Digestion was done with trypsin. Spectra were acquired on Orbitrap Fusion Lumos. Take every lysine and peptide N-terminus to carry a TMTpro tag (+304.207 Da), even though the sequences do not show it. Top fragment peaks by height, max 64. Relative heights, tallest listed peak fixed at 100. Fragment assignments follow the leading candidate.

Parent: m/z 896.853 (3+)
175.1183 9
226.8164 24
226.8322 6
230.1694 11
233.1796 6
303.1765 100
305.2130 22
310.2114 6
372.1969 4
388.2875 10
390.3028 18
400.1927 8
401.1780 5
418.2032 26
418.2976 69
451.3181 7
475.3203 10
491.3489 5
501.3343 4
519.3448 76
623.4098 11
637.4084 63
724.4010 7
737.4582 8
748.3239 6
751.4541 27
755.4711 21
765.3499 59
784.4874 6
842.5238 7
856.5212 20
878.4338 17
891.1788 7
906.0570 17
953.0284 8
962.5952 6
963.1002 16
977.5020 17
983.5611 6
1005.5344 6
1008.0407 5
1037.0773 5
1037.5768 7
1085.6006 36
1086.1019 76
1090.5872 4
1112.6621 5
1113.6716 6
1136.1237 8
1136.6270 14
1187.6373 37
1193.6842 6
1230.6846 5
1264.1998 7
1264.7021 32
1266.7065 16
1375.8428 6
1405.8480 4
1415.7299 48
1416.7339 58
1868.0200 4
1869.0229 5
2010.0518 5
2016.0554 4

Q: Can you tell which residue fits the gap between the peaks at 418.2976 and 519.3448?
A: The two peaks differ by 101.0472; this matches threonine (T), residue mass 101.0477.

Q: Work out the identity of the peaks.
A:
175.1183	y1 +R
303.1765	y3 +GA
418.2032	y4 +N(+0.98)
765.3499	y7 +PSY
878.4338	y8 +I
977.5020	y9 +V
1090.5872	y10 +I
1187.6373	y11 +P
1415.7299	y13 +PM
953.0284	y15 2+ +GK
1037.0773	y17 2+ +PA
1085.6006	y18 2+ +P
1136.1237	y19 2+ +T
418.2976	b1 +L
519.3448	b2 +T
784.4874	b5 +PPA
637.4084	b7 2+ +GK
751.4541	b9 2+ +PM
856.5212	b11 2+ +PI
906.0570	b12 2+ +V
962.5952	b13 2+ +I
1193.6842	b17 2+
400.1927	y4-H2O
401.1780	y4-NH3
748.3239	y7-NH3
501.3343	b2-H2O
390.3028	a1
491.3489	a2
891.1788	prec-NH3 3+
310.2114	internal-PIV
755.4711	internal-PPAGK
305.2130	tag ion
1037.5768	y17 2+ isotope
1086.1019	y18 2+ isotope
1136.6270	y19 2+ isotope
1416.7339	y13 isotope

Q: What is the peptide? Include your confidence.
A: LTPPAGKPMPIVIPSYN(+0.98)GAR
Probability: 99%
Alternative assignments: none in contention

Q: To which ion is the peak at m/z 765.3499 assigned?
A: m/z 765.3499 is identified as y7, representing the last 7 residues (PSYNGAR), charge 1+.